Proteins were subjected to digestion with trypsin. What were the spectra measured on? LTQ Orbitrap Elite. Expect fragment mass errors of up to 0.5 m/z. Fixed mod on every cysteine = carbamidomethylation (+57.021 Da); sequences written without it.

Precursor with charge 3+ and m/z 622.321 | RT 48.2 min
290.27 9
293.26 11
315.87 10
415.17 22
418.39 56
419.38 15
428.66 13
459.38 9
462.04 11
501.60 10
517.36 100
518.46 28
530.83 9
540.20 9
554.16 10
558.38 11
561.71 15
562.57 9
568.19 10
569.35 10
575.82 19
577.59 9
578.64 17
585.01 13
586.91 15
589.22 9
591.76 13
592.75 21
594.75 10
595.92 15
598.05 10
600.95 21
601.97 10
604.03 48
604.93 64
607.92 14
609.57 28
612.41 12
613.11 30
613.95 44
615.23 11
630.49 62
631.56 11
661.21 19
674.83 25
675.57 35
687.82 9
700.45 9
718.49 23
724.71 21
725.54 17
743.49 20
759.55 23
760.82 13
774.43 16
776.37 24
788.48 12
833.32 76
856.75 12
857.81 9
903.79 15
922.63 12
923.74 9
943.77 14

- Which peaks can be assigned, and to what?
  {"y2": 290.27, "y3": 418.39, "y4": 517.36, "y5": 630.49, "y6": 759.55, "y7": 922.63, "y12++": 718.49, "y14++": 833.32, "b7": 743.49, "b10++": 554.16, "b13++": 724.71, "b14++": 788.48, "y5-H2O": 612.41, "y3 M+1": 419.38, "y4 M+1": 518.46, "y5 M+1": 631.56, "y7 M+1": 923.74}

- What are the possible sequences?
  {"SLNDGQKISYEIVQDR": 0.99}

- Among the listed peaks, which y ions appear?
  y2, y3, y4, y5, y6, y7, y12 and y14.